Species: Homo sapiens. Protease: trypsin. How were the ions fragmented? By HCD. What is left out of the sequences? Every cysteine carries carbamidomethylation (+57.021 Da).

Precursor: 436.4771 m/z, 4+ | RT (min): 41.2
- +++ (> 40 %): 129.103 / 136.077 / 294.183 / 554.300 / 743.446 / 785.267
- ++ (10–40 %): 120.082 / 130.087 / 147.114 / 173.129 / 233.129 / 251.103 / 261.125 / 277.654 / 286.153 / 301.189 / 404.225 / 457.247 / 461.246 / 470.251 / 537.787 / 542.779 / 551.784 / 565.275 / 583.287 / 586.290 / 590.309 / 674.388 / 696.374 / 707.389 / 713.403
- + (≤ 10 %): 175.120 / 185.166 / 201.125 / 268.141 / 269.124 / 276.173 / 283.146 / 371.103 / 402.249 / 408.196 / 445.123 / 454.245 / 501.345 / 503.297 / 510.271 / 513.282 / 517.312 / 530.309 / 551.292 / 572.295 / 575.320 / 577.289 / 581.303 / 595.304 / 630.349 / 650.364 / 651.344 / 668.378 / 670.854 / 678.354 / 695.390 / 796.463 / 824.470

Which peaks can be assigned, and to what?
147.11 = y1 +K; 294.18 = y2 +F; 457.25 = y3 +Y; 554.30 = y4 +P; 277.65 = y4++; 286.15 = b2 +Q[Deamidated]R; 454.25 = b4 +PA; 583.29 = b5 +E; 696.37 = b6 +I; 824.47 = b7 +K; 470.25 = b8++ +D; 551.78 = b9++ +Y; 595.30 = b10++ +S; 129.10 = y1-H2O; 130.09 = y1-NH3; 276.17 = y2-H2O; 572.30 = y9-NH3++; 268.14 = b2-H2O; 269.12 = b2-NH3; 565.28 = b5-H2O; 404.23 = b7-NH3++; 461.25 = b8-H2O++; 542.78 = b9-H2O++; 586.29 = b10-H2O++; 668.38 = a6; 233.13 = int PY-CO; 251.10 = int YS; 261.13 = int PY; 408.20 = int PYF; 120.08 = Imm-F; 136.08 = Imm-Y

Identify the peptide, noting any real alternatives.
{"Q[Deamidated]RPAEIKDYSPYFK": 0.99}

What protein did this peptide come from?
Keratin, type I cytoskeletal 14 (KRT14, P02533), residues 154 to 167.

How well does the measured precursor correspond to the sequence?
The calculated m/z is 436.4742, so the error is +6.7 ppm.

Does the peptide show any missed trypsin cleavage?
missed=1; after K7.